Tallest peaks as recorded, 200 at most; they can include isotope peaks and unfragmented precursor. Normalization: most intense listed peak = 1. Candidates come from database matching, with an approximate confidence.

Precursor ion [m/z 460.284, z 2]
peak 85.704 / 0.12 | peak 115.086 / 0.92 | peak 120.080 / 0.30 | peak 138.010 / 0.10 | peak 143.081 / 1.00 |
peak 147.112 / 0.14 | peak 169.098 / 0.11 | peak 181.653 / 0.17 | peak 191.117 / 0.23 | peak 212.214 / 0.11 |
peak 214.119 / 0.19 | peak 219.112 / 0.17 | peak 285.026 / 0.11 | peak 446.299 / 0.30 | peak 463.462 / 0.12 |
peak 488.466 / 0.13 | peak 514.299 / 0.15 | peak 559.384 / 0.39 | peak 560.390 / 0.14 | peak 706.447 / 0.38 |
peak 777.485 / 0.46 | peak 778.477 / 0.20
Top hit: AAAFLSLVK
Chance of being right: 99%
Also possible: none in contention
Elemental formula: C44H74N10O11
Monoisotopic mass: 918.5539 Da
Backbone bonds with an ion: 5 of 8
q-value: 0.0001
Neutral mass: 918.553 Da
Annotated peaks:
y1	147.112
y4	446.299
y5	559.384
y6	706.447
y7	777.485
b2	143.081
b3	214.119
a2	115.086
int. AF-CO	191.117
int. AF	219.112
imm. F	120.080
y5 isotope	560.390

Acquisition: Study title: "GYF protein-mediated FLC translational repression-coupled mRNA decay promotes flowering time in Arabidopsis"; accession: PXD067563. Organism(s): Arabidopsis thaliana. The sample: material: seedlings; time: 1 week old; genotype: wild type; treatment: GFP-Trap pull-down; extract: GFP-Trap immunoprecipitate, on-bead digest. Enzymatic digestion was performed using trypsin. How were the spectra acquired? On Orbitrap Eclipse, using HCD.